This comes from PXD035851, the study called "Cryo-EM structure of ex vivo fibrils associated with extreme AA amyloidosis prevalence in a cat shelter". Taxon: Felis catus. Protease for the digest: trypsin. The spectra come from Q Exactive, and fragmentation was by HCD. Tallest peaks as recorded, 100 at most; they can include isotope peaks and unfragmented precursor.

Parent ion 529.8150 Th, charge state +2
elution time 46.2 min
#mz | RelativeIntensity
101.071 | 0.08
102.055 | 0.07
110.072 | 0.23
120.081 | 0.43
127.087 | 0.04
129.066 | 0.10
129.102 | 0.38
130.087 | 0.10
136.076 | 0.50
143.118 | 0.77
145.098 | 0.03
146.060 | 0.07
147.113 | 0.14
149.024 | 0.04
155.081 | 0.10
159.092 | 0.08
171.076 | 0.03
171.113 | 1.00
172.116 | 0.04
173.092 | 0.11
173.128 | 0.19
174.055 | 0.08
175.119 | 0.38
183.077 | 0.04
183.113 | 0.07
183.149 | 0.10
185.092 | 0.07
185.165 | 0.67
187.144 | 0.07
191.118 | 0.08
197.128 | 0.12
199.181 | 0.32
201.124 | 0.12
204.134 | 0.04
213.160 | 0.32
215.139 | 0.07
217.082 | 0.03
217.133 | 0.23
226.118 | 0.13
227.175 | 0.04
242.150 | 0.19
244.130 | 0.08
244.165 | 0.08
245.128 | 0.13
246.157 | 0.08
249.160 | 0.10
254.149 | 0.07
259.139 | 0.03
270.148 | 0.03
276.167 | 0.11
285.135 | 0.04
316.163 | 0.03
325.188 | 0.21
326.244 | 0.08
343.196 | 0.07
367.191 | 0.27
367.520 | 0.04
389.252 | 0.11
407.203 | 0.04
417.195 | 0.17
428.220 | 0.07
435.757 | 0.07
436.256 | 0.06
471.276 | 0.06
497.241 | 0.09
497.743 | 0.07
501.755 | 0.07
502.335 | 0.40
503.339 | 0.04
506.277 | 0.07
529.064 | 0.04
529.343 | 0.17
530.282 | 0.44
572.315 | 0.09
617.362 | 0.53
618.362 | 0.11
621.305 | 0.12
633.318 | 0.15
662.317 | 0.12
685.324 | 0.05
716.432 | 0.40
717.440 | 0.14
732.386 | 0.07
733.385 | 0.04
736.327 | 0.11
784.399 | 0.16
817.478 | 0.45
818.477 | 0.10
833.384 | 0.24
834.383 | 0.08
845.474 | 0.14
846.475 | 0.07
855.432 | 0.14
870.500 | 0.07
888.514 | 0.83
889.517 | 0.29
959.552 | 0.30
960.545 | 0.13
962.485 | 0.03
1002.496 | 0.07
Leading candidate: VAATVDLITR [firm]
Modified residues: none
Elemental formula: C46H83N13O15
Calculated monoisotopic mass: 1057.6132 Da
Precursor error: +2.2 ppm
Bond coverage: 9 of 9
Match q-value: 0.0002
Protein: Fatty acid synthase (FASN, A0ABI7YDG3)
Residues: 2554-2563
Species: Felis catus
Neutral mass: 1057.615 Da
Assignments: 143.118 (a2) | 145.098 (int(AT-28)) | 155.081 (int(AT-18)) | 171.113 (b2) | 172.116 (b2 13C) | 173.092 (int(AT)) | 173.128 (int(TV-28)) | 175.119 (y1) | 183.113 (int(TV-18)) | 187.144 (int(IT-28)) | 197.128 (int(IT-18)) | 199.181 (int(LI-28)) | 201.124 (int(TV)) | 215.139 (int(IT)) | 226.118 (int(AAT-18)) | 227.175 (int(LI)) | 242.150 (b3) | 244.130 (int(AAT)) | 259.139 (y2-17) | 276.167 (y2) | 325.188 (b4-18) | 343.196 (b4) | 389.252 (y3) | 435.757 (y8-18(2+)) | 436.256 (y8-18(2+) 13C) | 471.276 (y9-18(2+)) | 502.335 (y4) | 503.339 (y4 13C) | 617.362 (y5) | 618.362 (y5 13C) | 716.432 (y6) | 717.440 (y6 13C) | 817.478 (y7) | 818.477 (y7 13C) | 870.500 (y8-18) | 888.514 (y8) | 889.517 (y8 13C) | 959.552 (y9)